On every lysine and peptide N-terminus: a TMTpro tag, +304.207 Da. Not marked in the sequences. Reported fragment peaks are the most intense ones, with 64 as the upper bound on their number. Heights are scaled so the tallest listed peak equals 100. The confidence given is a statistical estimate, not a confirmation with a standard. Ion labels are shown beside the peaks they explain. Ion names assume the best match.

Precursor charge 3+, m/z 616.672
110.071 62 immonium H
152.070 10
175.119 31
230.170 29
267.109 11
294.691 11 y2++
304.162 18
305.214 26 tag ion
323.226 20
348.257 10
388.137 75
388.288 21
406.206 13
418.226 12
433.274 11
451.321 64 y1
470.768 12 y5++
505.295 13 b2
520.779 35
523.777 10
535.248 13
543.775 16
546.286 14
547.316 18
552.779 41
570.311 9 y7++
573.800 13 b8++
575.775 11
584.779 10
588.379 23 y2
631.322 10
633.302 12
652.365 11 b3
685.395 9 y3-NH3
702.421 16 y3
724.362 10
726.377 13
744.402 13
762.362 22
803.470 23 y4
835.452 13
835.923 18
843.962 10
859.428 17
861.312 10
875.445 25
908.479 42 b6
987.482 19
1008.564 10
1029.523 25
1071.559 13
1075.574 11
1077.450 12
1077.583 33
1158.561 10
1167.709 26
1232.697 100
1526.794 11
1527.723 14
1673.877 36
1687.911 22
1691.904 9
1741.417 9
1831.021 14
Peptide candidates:
#1 EAFGQAHTNHK (prob. 99%)
Molecular formula: C69[13C]14H128N20[15N]4O23 | Theoretical neutral mass: 1846.9935 Da | Matched intensity: 25% | Bonds covered: 8 of 10 | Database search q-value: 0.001 | Neutral mass: 1846.994 Da

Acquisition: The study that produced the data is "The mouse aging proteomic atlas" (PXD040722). The sample comes from Mus musculus. Sample details: strain: C57BL/6J; genotype: wild type; mixed in run: ages 6, 15, 24 and 30 months. The digest was prepared with trypsin. The experiment used Orbitrap Fusion Lumos as its mass spectrometer.